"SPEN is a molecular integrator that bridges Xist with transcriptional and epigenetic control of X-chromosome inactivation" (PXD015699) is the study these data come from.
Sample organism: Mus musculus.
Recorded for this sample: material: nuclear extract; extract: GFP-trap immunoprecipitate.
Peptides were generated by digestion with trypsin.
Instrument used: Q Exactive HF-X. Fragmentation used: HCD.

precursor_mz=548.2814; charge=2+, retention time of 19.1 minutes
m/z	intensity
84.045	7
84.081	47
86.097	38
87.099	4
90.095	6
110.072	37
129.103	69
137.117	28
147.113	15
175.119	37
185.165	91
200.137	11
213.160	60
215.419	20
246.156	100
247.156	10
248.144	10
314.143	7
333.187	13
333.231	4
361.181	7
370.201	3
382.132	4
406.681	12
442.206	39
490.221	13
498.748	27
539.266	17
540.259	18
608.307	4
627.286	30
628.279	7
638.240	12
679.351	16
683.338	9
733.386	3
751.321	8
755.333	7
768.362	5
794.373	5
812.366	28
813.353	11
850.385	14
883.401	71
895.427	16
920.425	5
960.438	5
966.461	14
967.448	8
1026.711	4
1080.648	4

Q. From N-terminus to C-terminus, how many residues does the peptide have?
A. The peptide is 10 residues long.

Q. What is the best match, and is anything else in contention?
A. VLAGQHEDAR
Conf.: confident, 99%

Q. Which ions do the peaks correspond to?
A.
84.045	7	E-H2O immonium
84.081	47	none
86.097	38	L/I immonium
87.099	4	L/I immonium+i
90.095	6	none
110.072	37	H immonium
129.103	69	none
137.117	28	none
147.113	15	none
175.119	37	y1
185.165	91	a2
200.137	11	none
213.160	60	b2
215.419	20	none
246.156	100	y2
247.156	10	none
248.144	10	none
314.143	7	y5^2
333.187	13	none
333.231	4	none
361.181	7	y3
370.201	3	none
382.132	4	none
406.681	12	y7^2
442.206	39	y8^2
490.221	13	y4
498.748	27	y9^2
539.266	17	none
540.259	18	none
608.307	4	none
627.286	30	y5
628.279	7	none
638.240	12	none
679.351	16	none
683.338	9	none
733.386	3	none
751.321	8	none
755.333	7	none
768.362	5	none
794.373	5	none
812.366	28	y7
813.353	11	none
850.385	14	none
883.401	71	y8
895.427	16	none
920.425	5	none
960.438	5	none
966.461	14	none
967.448	8	none
1026.711	4	none
1080.648	4	none

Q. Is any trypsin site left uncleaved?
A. No.

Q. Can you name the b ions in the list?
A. b2.